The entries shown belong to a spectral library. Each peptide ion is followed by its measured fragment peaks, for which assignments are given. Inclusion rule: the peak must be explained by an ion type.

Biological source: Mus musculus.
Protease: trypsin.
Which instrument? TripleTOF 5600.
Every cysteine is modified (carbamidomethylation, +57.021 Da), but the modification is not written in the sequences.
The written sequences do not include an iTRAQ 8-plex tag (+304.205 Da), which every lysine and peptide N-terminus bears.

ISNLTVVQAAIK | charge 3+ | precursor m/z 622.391
228.134 16 int NL
299.170 5 int VQA
305.209 29 whole tag
390.297 6 a1
418.293 71 b1
451.316 100 y1
487.321 8 b2-18
505.320 15 b2
564.393 38 y2
601.366 7 b3-18
619.363 60 b3
635.449 16 y3
706.466 20 y4
732.448 23 b4
815.493 96 b5-18
816.469 14 b5-17
817.517 13 y5-17
833.498 50 b5
834.520 14 y5
914.550 35 b6-18
932.565 57 b6
1031.633 10 b7
Est. probability: 99%